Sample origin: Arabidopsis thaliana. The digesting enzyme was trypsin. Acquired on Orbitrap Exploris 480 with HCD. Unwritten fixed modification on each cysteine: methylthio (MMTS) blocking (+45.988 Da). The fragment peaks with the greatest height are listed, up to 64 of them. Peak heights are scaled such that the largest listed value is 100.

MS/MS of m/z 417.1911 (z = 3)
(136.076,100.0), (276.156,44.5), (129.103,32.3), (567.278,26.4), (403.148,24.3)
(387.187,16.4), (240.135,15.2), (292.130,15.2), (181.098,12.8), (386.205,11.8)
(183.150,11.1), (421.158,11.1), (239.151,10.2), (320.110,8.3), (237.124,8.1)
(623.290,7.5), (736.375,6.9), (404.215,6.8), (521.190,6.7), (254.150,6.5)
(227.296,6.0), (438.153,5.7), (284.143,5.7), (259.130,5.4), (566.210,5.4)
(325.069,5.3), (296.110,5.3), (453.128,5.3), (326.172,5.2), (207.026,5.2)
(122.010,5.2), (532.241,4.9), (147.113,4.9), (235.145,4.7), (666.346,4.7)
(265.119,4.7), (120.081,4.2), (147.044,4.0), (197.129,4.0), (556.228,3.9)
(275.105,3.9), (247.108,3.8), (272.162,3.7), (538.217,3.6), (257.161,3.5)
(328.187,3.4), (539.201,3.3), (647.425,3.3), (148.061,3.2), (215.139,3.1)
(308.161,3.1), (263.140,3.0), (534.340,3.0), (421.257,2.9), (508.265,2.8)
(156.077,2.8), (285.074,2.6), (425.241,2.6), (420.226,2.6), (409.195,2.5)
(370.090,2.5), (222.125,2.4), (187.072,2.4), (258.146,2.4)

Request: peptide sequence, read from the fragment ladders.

The precursor m/z of 417.1911 at charge 3+ translates to a neutral mass of 1248.551 Da.

y series read C-terminus first; origin at water plus a proton (19.018):
y1 148.061: +129.043 = E
y2 276.156: +128.095 = K
y3 404.215: +128.059 = Q
y4 567.278: +163.063 = Y
y5 666.346: +99.068 = V
From the last y ion to the whole peptide (MH+): 583.21 = a gap, not read here

In the b series, reading runs from the N-terminus and begins at a proton (1.007):
b2 207.026: +206.019 = a mass that would fit C(+45.99) + G
b3 320.110: +113.084 = L/I
b4 421.158: +101.048 = T

b 421.158 plus y 666.346 differs from the neutral mass plus two protons by 163.06 = Y

These singly charged ions give only part of the sequence: [206.019]LTYVYQKE. Mass does not tell L from I, so L stands for either.

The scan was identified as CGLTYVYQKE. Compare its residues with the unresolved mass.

206.019 Da is C[Methylthio]G, whose residues add up to 206.018.
Whole peptide: calculated 1248.552 Da, measured 1248.551.

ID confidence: 0.99
Matched peaks: 122.01 is a1; 136.08 is Y immonium; 148.06 is y1; 197.13 is internal LT-H2O; 207.03 is b2; 215.14 is internal LT; 235.15 is internal YV-CO; 237.12 is internal TY-CO; 247.11 is internal TY-H2O; 254.15 is internal GLT-H2O; 257.16 is internal QK; 258.15 is y2-H2O; 259.13 is y2-NH3; 263.14 is internal YV; 265.12 is internal TY; 272.16 is internal GLT; 276.16 is y2; 284.14 is y4(2+); 292.13 is internal YQ; 320.11 is b3; 386.21 is y3-H2O; 387.19 is y3-NH3; 403.15 is b4-H2O; 404.22 is y3; 420.23 is internal YQK; 421.16 is b4; 566.21 is b5-H2O; 567.28 is y4; 666.35 is y5